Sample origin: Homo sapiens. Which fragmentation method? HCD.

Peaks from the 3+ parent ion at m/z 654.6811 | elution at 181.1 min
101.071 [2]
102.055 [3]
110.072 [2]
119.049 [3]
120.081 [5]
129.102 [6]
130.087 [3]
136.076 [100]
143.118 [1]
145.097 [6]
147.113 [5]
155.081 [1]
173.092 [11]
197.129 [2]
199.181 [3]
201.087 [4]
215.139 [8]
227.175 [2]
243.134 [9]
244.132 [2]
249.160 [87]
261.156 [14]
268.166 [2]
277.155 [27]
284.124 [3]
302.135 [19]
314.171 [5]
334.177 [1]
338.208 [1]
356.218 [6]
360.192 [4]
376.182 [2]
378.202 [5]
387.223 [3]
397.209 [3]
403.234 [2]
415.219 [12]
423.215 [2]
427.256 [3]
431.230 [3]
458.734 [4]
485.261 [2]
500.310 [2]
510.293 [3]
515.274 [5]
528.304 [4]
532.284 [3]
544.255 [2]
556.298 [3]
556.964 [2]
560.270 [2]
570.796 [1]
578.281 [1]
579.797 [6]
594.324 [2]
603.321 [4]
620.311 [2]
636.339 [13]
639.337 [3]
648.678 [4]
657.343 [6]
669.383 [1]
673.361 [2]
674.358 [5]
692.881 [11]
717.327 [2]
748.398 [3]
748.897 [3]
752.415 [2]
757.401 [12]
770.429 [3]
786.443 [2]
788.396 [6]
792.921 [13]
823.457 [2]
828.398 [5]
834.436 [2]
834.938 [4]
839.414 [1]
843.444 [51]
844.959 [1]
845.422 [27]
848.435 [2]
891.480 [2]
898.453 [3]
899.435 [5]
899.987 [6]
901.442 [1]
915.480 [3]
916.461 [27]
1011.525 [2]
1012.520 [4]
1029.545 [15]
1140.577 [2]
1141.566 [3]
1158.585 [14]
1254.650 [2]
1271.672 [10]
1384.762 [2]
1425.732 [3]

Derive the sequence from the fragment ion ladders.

In neutral form, the 3+ precursor at m/z 654.6811 has a mass of 1961.021 Da.

From a start of water plus a proton (19.018), the y ions read from the C-terminal end:
y1 147.113: +128.095 = K
y2 261.156: +114.043 = N
y3 376.182: +115.026 = D
y4 532.284: +156.102 = R
y5 603.321: +71.037 = A
y6 674.358: +71.037 = A
y7 788.396: +114.038 = N
y8 845.422: +57.026 = G
y9 916.461: +71.039 = A
y10 1029.545: +113.084 = L/I
y11 1158.585: +129.040 = E
y12 1271.672: +113.087 = L/I
y13 1384.762: +113.090 = L/I
What remains between the final y ion and the whole peptide (MH+)? 577.27 = residues not identified by this step

b series | from N-terminus | start H+ (1.007):
b2 277.155: +276.148 = a gap that could be L/I + Y
b3 378.202: +101.047 = T
b5 578.281: +200.079 = a gap that could be A + E

So far the sequence reads (276.148 Da)T(200.079 Da)LLELAGNAARDNK, with masses in place of the unread parts. Each L may be isoleucine.

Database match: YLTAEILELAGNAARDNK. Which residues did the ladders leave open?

276.148 = YL (calculated 276.147)
200.079 = AE (calculated 200.080)
The whole peptide comes to 1961.022 Da, against 1961.021 measured.

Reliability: 99%
What each peak is: 147.113 y1 +K | 261.156 y2 +N | 376.182 y3 +D | 532.284 y4 +R | 603.321 y5 +A | 674.358 y6 +A | 788.396 y7 +N | 845.422 y8 +G | 423.215 y8^2 | 916.461 y9 +A | 458.734 y9^2 | 1029.545 y10 +L | 515.274 y10^2 | 1158.585 y11 +E | 579.797 y11^2 | 1271.672 y12 +L | 636.339 y12^2 | 1384.762 y13 +I | 692.881 y13^2 | 757.401 y14^2 +E | 792.921 y15^2 +A | 843.444 y16^2 +T | 899.987 y17^2 +L | 277.155 b2 +YL | 378.202 b3 +T | 578.281 b5 +AE | 129.102 y1-H2O | 130.087 y1-NH3 | 244.132 y2-NH3 | 828.398 y8-NH3 | 898.453 y9-H2O | 899.435 y9-NH3 | 1011.525 y10-H2O | 1012.520 y10-NH3 | 1140.577 y11-H2O | 1141.566 y11-NH3 | 570.796 y11-H2O^2 | 1254.650 y12-NH3 | 748.398 y14-H2O^2 | 834.436 y16-H2O^2 | 834.938 y16-NH3^2 | 891.480 y17-NH3^2 | 360.192 b3-H2O | 431.230 b4-H2O | 560.270 b5-H2O | 673.361 b6-H2O | 786.443 b7-H2O | 915.480 b8-H2O | 249.160 a2 | 648.678 p-H2O^3 | 145.097 int TA-CO | 155.081 int TA-H2O | 173.092 int TA | 197.129 int LT-H2O | 199.181 int IL-CO | 201.087 int AE | 215.139 int LT | 227.175 int IL | 243.134 int EI | 284.124 int TAE-H2O | 302.135 int TAE | 314.171 int AEI | 338.208 int EIL-H2O | 356.218 int EIL | 415.219 int LTAE | 427.256 int AEIL | 485.261 int EILE | 102.055 imm. E | 136.076 imm. Y | 748.897 y14-H2O^2 isotope